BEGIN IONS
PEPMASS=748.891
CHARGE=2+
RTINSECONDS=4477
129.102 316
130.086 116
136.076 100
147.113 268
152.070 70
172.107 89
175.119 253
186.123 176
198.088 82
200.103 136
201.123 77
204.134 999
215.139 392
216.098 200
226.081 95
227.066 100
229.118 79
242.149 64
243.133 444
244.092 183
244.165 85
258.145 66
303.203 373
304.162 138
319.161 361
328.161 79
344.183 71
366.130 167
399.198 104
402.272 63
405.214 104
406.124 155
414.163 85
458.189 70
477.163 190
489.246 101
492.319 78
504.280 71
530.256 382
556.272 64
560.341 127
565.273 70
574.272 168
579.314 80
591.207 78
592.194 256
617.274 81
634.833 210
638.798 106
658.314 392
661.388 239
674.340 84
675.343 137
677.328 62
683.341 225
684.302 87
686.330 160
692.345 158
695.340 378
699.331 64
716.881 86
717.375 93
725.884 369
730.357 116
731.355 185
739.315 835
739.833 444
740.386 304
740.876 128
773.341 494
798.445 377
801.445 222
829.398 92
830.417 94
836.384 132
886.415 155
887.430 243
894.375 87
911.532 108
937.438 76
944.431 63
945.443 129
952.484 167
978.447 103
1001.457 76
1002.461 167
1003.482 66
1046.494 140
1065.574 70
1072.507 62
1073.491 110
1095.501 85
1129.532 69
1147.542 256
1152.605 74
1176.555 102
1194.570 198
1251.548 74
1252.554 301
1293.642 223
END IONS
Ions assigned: {"129.102": "y1-H2O", "130.086": "y1-NH3", "147.113": "y1", "186.123": "y2-H2O", "201.123": "a2", "204.134": "y2", "229.118": "b2", "258.145": "a3", "303.203": "y3", "402.272": "y4", "458.189": "b5", "560.341": "y6", "634.833": "y13²⁺", "661.388": "y7", "683.341": "y14-H2O²⁺", "692.345": "y14²⁺", "699.331": "b7", "798.445": "y8", "836.384": "b8", "911.532": "y9", "937.438": "b9", "1095.501": "b11", "1176.555": "b12-H2O", "1194.570": "b12", "1293.642": "b13"}
Candidates, best first:
* LS[+27.9949]GGDQLHTGTVVGK (confidence 0.90)
Elemental formula: C63H105N19O23
Calculated monoisotopic mass: 1495.7631 Da
Bond coverage: 11 of 14

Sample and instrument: Recorded for this sample: organism: Synechococcus; treatment: cyanophage infection. Peptides were generated by digestion with trypsin. Run on Q Exactive, fragmented with HCD.